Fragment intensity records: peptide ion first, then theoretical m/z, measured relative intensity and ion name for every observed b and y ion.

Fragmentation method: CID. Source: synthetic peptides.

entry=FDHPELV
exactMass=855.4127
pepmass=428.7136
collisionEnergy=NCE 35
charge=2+
No.|Ion m/z|relative abundance (%)|label
1|739.341|100|b6
2|370.174|28|b6^2+
3|626.257|17|b5
4|400.162|13|b3
5|457.266|13|y4
6|231.170|9|y2
7|263.103|3|b2
8|594.325|2|y5
9|313.632|1|b5^2+
10|709.352|1|y6

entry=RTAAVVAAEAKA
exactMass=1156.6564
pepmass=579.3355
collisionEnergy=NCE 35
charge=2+
No.|Ion m/z|relative abundance (%)|label
1|940.521|100|b10
2|869.484|72|b9
3|669.404|22|b7
4|740.441|21|b8
5|598.367|18|b6
6|289.187|15|y3
7|370.724|15|b8^2+
8|499.299|14|b5
9|560.304|12|y6
10|435.246|11|b9^2+
11|335.206|10|b7^2+
12|534.812|9|b11^2+
13|218.150|8|y2
14|400.230|5|b4
15|489.267|5|y5
16|470.764|4|b10^2+
17|329.193|3|b3
18|418.230|3|y4
19|501.285|3|y11^2+
20|659.372|3|y7
21|758.441|3|y8
22|379.724|2|y8^2+
23|450.761|2|y10^2+
24|829.478|2|y9
25|1001.563|2|y11
26|415.243|1|y9^2+

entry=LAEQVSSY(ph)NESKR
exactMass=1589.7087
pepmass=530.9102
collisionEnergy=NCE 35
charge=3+
No.|Ion m/z|relative abundance (%)|label
1|703.801|100|y11^2+
2|739.320|86|y12^2+
3|575.250|46|y9^2+
4|525.716|36|y8^2+
5|639.280|19|y10^2+
6|185.128|18|b2
7|482.200|14|y7^2+
8|519.289|9|y4
9|438.684|7|y6^2+
10|442.230|6|b4
11|314.171|5|b3
12|541.298|5|b5
13|175.119|2|y1
14|390.246|2|y3
15|628.330|2|b6
16|633.331|2|y5
17|876.361|2|y6
18|708.806|1|b12^2+
19|1050.425|1|y8

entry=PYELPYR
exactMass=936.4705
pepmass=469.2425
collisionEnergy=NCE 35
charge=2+
No.|Ion m/z|relative abundance (%)|label
1|677.362|100|y5
2|435.235|40|y3
3|548.319|34|y4
4|261.123|27|b2
5|390.166|25|b3
6|840.425|25|y6
7|503.250|16|b4
8|420.716|2|y6^2+
9|175.119|1|y1
10|338.182|1|y2
11|763.366|1|b6

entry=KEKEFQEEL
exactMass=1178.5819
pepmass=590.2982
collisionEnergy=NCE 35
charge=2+
No.|Ion m/z|relative abundance (%)|label
1|524.751|100|b8^2+
2|919.452|42|b7
3|515.282|41|b4
4|790.409|39|b6
5|1051.494|29|y8
6|662.351|24|b5
7|922.452|20|y7
8|386.240|11|b3
9|258.145|10|b2
10|460.230|10|b7^2+
11|665.314|9|y5
12|518.246|7|y4
13|1048.495|7|b8
14|395.708|6|b6^2+
15|390.187|5|y3
16|261.145|4|y2
17|794.357|4|y6
18|526.251|2|y8^2+

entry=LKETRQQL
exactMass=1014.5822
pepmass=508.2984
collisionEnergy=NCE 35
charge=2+
No.|Ion m/z|relative abundance (%)|label
1|774.410|100|y6
2|451.756|62|y7^2+
3|442.751|53|b7^2+
4|645.368|28|y5
5|242.186|27|b2
6|371.229|13|b3
7|756.436|11|b6
8|628.378|7|b5
9|388.219|6|y3
10|544.320|4|y4
11|472.277|2|b4
12|884.495|1|b7

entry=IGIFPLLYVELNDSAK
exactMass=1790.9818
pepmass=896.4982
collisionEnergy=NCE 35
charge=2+
No.|Ion m/z|relative abundance (%)|label
1|1361.731|100|y12
2|1038.510|56|y9
3|754.486|40|b7
4|875.447|25|y8
5|681.369|18|y12^2+
6|1145.661|18|b10
7|1151.594|17|y10
8|776.378|12|y7
9|1016.618|11|b9
10|1508.800|11|y13
11|647.336|9|y6
12|839.956|9|y15^2+
13|641.402|8|b6
14|420.209|6|y4
15|431.265|5|b4
16|284.197|4|b3
17|1258.745|4|b11
18|1264.678|4|y11
19|811.445|3|y14^2+
20|1487.814|3|b13
21|528.318|2|b5
22|534.252|2|y5
23|917.549|2|b8
24|1574.846|2|b14

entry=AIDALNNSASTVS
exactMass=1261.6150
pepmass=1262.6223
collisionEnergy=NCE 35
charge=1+
No.|Ion m/z|relative abundance (%)|label
1|1157.580|100|b12
2|870.432|17|b9
3|1058.511|14|b11
4|957.464|10|b10
5|712.362|6|b7
6|799.394|6|b8
7|779.353|4|y8
8|1078.501|4|y11
9|963.474|3|y10
10|598.320|2|b6
11|892.437|2|y9

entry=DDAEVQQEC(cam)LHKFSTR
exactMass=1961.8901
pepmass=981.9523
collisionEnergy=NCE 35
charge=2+
No.|Ion m/z|relative abundance (%)|label
1|866.925|100|y14^2+
2|924.439|77|y15^2+
3|638.362|29|y5
4|766.886|29|y12^2+
5|1048.536|27|y8
6|775.421|26|y6
7|510.267|22|y4
8|915.369|21|b8
9|1177.578|18|y9
10|1433.695|18|y11
11|1453.638|18|b12
12|1305.637|17|y10
13|888.505|14|y7
14|1325.543|13|b11
15|894.896|12|b15^2+
16|831.407|10|y13^2+
17|363.199|7|y3
18|717.351|7|y11^2+
19|431.141|5|b4
20|530.209|5|b5
21|786.326|4|b7
22|1532.764|4|y12
23|653.322|3|y10^2+
24|1600.706|3|b13
25|302.098|2|b3
26|658.268|2|b6
27|727.322|2|b12^2+
28|844.373|2|b14^2+
29|1075.400|2|b9
30|1788.786|2|b15
31|663.275|1|b11^2+
32|800.857|1|b13^2+
33|1188.484|1|b10

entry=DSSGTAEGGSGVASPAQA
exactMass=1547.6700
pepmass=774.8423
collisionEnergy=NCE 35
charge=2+
No.|Ion m/z|relative abundance (%)|label
1|1076.449|100|b13
2|1163.481|84|b14
3|473.235|72|y5
4|386.203|60|y4
5|1005.412|54|b12
6|648.247|44|b7
7|901.437|44|y11
8|544.273|42|y6
9|700.362|40|y8
10|1030.480|32|y12
11|519.205|20|b6
12|643.341|18|y7
13|705.269|16|b8
14|844.416|16|y10
15|849.322|16|b10
16|1331.571|16|b16
17|762.290|14|b9
18|1101.517|12|y13
19|906.344|10|b11
20|448.167|8|b5
21|787.394|8|y9
22|347.120|6|b4
23|289.151|4|y3
24|290.098|4|b3
25|1202.565|4|y14